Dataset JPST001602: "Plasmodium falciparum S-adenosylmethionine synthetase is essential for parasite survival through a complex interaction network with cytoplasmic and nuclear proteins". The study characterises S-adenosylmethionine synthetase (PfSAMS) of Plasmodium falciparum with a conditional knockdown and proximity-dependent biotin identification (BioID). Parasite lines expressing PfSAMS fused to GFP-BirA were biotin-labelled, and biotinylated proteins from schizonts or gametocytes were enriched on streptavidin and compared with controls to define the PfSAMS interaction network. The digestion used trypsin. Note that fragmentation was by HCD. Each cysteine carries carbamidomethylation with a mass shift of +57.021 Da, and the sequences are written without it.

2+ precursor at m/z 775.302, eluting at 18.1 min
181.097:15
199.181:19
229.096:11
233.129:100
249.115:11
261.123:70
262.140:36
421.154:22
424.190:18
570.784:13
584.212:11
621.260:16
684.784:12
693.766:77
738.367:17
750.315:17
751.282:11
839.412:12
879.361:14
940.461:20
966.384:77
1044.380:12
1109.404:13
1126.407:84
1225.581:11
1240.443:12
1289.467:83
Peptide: YPYCSEENNMDK [confident]
Modifications: only the fixed ones; Chemical formula: C64H92N16O25S2; Calculated mass: 1548.5861 Da; Intensity explained: 78%; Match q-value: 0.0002; Order taken from the database: N8-M10, D11-K12
Peak labels: y2 at 262.140; y5 at 621.260; y6 at 750.315; y7 at 879.361; y8 at 966.384; y9 at 1126.407; y10 at 1289.467; y11++ at 693.766; b2 at 261.123; b3 at 424.190; b4 at 584.212; y9-NH3 at 1109.404; a2 at 233.129; internal PYC at 421.154